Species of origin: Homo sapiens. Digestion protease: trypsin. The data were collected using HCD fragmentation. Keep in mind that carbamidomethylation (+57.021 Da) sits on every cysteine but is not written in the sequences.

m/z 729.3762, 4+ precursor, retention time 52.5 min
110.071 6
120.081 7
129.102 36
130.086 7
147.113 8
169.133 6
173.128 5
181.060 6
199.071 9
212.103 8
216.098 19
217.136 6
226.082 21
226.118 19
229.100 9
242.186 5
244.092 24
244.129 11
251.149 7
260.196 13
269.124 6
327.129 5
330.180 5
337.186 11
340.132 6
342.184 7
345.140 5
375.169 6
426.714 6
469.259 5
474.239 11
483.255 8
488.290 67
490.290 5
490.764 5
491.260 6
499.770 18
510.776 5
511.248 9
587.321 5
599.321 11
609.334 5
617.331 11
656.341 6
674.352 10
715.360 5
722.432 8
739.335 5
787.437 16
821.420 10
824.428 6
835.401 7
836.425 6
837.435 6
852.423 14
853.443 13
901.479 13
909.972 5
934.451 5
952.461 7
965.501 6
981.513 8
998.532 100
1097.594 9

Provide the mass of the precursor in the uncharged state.
2913.476 Da, which is the difference m/z − 1.00728 multiplied by 4.

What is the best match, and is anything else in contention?
NETEKLHLMFSLMDKVPNGIEPMLK, near certain, 99%

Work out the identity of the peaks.
110.071 H immonium, 120.081 F immonium, 129.102 y1-H2O, 130.086 y1-NH3, 147.113 y1, 212.103 int(PN), 216.098 a2, 226.082 b2-H2O, 229.100 int(PM), 242.186 y2-H2O, 244.092 b2, 244.129 int(DK), 251.149 int(LH), 260.196 y2, 269.124 int(PNG), 327.129 b3-H2O, 342.184 int(PML), 345.140 b3, 375.169 int(MDK), 426.714 b7++, 474.239 int(MDKV), 483.255 b8++, 488.290 y4, 490.764 y9-H2O++, 491.260 y13+++, 499.770 y9++, 511.248 int(PNGIE), 599.321 y5-H2O, 617.331 y5, 715.360 b6, 787.437 y7, 824.428 a7, 852.423 b7, 901.479 y8, 909.972 y16++, 965.501 b8, 981.513 y9-NH3, 998.532 y9, 1097.594 y10

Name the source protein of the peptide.
Cullin-5 (CUL5, Q93034), residues 288 to 312.